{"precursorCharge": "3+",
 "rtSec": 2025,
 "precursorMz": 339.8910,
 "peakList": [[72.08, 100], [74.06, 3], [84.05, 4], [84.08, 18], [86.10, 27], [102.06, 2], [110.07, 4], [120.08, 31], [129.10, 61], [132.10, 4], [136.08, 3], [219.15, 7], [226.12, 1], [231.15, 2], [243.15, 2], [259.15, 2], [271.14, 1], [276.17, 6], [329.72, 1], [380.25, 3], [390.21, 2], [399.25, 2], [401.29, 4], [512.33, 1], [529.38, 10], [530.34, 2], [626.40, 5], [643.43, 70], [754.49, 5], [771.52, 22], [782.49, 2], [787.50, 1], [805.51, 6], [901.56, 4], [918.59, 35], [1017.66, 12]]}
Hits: {"VFKNKRIL": 0.98}
Mods: none | Formula: C48H84N14O10 | Share of listed intensity explained: 79% | Backbone bonds with an ion: 6 of 7 | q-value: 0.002 | Species: Homo sapiens | Precursor neutral mass: 1016.651 Da
Identified fragments:
132.10,y1 +L
401.29,y3 +RI
529.38,y4 +K
643.43,y5 +N
771.52,y6 +K
918.59,y7 +F
626.40,y5-NH3
754.49,y6-NH3
901.56,y7-NH3
219.15,a2
1017.66,precursor
243.15,int KN
276.17,int FK
390.21,int FKN
399.25,int NKR
512.33,int NKRI
72.08,immonium V
84.08,immonium K-NH3
86.10,immonium L/I
120.08,immonium F

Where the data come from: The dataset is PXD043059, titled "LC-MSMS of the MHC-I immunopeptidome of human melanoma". The origin of the sample is Homo sapiens. The sample: extract: MHC class I immunoprecipitated peptides. The peptides were not produced by a protease digestion step. Instrument used: orbitrap.